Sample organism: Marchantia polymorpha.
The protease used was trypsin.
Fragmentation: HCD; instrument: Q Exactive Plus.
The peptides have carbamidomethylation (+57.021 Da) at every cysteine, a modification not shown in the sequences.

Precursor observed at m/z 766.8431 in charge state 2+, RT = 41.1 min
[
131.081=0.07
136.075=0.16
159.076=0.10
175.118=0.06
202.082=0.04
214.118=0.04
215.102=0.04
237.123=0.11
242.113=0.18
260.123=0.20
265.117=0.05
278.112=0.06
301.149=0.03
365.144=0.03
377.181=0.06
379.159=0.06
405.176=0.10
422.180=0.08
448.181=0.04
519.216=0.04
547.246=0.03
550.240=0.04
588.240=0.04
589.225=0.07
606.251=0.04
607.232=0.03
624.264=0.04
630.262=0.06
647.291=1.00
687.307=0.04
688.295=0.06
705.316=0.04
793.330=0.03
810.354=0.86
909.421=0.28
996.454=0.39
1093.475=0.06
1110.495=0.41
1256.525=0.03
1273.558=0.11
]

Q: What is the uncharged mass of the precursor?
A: In daltons, 1531.672, from (m/z − 1.00728) × 2.

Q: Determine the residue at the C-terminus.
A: Residue: arginine (R).

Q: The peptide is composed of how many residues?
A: It has 13 residues.

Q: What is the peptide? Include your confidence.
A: SATYNSVYPQSCR
Certainty: near certain, 99%
Runners-up: none in contention

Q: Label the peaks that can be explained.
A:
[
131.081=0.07 a(2)
136.075=0.16 immonium Y
159.076=0.10 b(2)
175.118=0.06 y(1)
202.082=0.04 internal NS
214.118=0.04 ?
215.102=0.04 ?
237.123=0.11 internal TY-CO
242.113=0.18 b(3)-H2O
260.123=0.20 b(3)
265.117=0.05 internal TY
278.112=0.06 internal YN
301.149=0.03 internal NSV
365.144=0.03 internal YNS
377.181=0.06 ?
379.159=0.06 internal TYN
405.176=0.10 b(4)-H2O
422.180=0.08 y(3)
448.181=0.04 ?
519.216=0.04 b(5)-H2O
547.246=0.03 ?
550.240=0.04 y(4)
588.240=0.04 ?
589.225=0.07 ?
606.251=0.04 b(6)-H2O
607.232=0.03 b(6)-NH3
624.264=0.04 b(6)
630.262=0.06 y(5)-NH3
647.291=1.00 y(5)
687.307=0.04 ?
688.295=0.06 ?
705.316=0.04 b(7)-H2O
793.330=0.03 y(6)-NH3
810.354=0.86 y(6)
909.421=0.28 y(7)
996.454=0.39 y(8)
1093.475=0.06 ?
1110.495=0.41 y(9)
1256.525=0.03 y(10)-NH3
1273.558=0.11 y(10)
]